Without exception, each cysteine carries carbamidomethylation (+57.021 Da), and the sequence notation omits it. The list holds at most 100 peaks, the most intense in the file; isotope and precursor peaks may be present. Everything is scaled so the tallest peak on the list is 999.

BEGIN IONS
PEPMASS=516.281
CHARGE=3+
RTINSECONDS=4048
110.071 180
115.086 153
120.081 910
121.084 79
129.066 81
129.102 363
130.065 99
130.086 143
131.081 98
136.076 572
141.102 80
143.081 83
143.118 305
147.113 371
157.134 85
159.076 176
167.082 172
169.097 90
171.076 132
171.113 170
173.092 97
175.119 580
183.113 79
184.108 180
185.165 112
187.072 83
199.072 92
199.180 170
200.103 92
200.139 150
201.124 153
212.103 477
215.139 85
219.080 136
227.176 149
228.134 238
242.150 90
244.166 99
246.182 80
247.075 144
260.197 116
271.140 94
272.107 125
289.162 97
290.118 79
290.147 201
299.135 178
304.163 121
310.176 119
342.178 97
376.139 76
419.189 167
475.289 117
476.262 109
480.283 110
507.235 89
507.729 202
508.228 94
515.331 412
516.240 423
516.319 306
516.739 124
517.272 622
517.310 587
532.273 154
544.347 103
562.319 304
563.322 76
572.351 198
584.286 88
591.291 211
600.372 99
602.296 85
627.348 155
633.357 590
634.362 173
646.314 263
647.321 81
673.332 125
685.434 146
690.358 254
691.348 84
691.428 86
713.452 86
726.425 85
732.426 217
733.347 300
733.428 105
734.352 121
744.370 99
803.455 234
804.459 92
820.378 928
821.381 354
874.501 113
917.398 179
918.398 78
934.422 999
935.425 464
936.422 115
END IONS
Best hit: ASMLGAAAAAVASASAVK
ID confidence: secure
Monoisotopic mass: 1545.8185 Da; Explained intensity: 19%; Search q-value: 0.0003; From protein: Reductive dehalogenase (GQ588_12255, A0A857DJ41); Location: 12-29; Residues the ladder does not order: A1-S2, L4-A7, A14-A16
Fragment annotation: y1-18 at 129.102; y1-17 at 130.086; a2 at 131.081; y1 at 147.113; b2 at 159.076; y2 at 246.182; b3-18 at 272.107; b3 at 290.118; y5 at 475.289; y6 at 562.319; y6 isotope at 563.322; b7-18 at 584.286; b7 at 602.296; y7 at 633.357; y7 isotope at 634.362; b8 at 673.332; y8 at 732.426; y8 isotope at 733.428; b9 at 744.370; y9 at 803.455; y9 isotope at 804.459; y10 at 874.501

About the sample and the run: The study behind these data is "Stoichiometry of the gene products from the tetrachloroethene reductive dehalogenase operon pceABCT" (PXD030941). The sample was sourced from Dehalobacter restrictus. Peptides were generated by digestion with trypsin. Peptides were fragmented with HCD and the spectra were recorded on Orbitrap Exploris 480.